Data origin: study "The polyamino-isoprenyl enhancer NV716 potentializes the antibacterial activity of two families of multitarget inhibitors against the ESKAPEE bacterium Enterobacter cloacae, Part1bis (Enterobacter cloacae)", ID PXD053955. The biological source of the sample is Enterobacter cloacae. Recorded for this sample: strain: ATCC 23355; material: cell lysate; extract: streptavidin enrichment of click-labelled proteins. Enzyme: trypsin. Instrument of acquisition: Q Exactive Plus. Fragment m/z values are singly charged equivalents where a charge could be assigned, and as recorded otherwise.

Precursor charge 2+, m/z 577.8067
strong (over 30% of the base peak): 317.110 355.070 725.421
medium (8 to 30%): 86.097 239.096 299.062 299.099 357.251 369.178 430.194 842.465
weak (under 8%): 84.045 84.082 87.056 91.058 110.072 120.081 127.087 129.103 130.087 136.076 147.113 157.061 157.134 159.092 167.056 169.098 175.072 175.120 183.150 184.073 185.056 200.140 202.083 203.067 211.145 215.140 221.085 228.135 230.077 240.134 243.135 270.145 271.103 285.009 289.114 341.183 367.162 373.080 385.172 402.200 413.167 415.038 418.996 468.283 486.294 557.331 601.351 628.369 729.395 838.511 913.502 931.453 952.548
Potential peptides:
* N[Deamidated]SNLPAAEPLK, medium, 80%
* NSN[Deamidated]LPAAEPLK, very low, 20%
Same sequence; the site is what is uncertain.
Neutral mass: 1153.599 Da
Peak identities, taking the likeliest candidate: 84.045 -> imm(E-H2O), 84.082 -> imm(K-NH3), 86.097 -> imm(L/I), 87.056 -> imm(N), 129.103 -> y1-H2O, 130.087 -> y1-NH3, 147.113 -> y1, 169.098 -> int PA, 175.072 -> a2, 183.150 -> int LP-CO, 184.073 -> int SN-H2O, 185.056 -> b2-H2O, 200.140 -> int NL-CO, 202.083 -> int SN, 203.067 -> b2, 211.145 -> int LP, 228.135 -> int NL, 240.134 -> int PAA, 289.114 -> a3, 299.099 -> b3-H2O, 317.110 -> b3, 357.251 -> y3, 369.178 -> int PAAE, 402.200 -> a4, 413.167 -> b4-NH3, 430.194 -> b4, 468.283 -> y4-H2O, 486.294 -> y4, 557.331 -> y5, 628.369 -> y6, 725.421 -> y7, 838.511 -> y8, 952.548 -> y9